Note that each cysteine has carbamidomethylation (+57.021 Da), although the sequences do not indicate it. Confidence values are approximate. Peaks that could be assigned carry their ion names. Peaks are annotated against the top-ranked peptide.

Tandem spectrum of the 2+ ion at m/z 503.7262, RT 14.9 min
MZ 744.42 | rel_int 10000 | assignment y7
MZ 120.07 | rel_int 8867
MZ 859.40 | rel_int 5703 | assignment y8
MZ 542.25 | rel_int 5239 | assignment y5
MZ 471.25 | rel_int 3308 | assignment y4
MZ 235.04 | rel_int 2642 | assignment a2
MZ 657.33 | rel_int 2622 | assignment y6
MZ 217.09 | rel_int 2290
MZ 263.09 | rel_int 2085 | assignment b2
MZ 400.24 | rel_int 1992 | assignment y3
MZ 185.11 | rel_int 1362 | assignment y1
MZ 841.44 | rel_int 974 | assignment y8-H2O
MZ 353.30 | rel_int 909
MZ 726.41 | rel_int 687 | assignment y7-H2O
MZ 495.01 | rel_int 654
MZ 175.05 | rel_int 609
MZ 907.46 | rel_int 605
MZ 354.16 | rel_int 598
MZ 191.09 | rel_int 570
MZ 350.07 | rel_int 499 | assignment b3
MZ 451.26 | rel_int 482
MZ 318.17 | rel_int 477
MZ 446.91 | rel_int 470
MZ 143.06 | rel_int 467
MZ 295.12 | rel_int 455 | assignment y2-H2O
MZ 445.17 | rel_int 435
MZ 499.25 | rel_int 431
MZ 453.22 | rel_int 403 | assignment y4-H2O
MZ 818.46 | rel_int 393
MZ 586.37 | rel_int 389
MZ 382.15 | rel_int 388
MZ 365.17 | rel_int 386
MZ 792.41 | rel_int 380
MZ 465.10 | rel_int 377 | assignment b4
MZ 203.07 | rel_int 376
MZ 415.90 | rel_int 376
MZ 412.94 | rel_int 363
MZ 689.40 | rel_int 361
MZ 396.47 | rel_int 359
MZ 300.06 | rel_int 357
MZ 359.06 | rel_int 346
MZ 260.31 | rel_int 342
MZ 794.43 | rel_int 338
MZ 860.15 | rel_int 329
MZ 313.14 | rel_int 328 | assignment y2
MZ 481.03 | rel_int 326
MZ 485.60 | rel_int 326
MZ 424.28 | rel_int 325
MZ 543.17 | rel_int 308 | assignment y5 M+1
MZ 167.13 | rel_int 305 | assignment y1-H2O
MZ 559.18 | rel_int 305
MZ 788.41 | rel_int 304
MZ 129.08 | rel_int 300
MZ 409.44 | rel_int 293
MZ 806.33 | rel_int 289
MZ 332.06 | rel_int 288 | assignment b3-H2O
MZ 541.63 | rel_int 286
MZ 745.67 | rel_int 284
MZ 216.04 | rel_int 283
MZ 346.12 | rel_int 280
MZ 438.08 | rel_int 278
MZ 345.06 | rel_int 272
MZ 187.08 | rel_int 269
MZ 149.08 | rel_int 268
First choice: FDSDAASQR[Label:13C(6)15N(4)], confident
Mods: a heavy SILAC label on R9
Formula: C34[13C]6H61N9[15N]4O17
Calculated monoisotopic mass: 1005.4391 Da
Bonds covered: 8 of 8
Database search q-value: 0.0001
Source protein: HLA class I histocompatibility antigen, A alpha chain (HLA-A, P04439)
Stretches of unproven order: none

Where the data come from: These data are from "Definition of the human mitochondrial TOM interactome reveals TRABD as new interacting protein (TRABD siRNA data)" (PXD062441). Derived from Homo sapiens. The sample: strain: HEK293 Flp-In T-REx; material: whole cell lysate; medium: SILAC DMEM high glucose with 10% dialyzed FBS; time: 72 h after siRNA transfection; silac mix: TRABD siRNA versus non-targeting siRNA. Proteins were digested with trypsin. Fragmentation was carried out by HCD, with Orbitrap Ascend as the instrument. Fragment masses are of low resolution, good to about 0.5 m/z.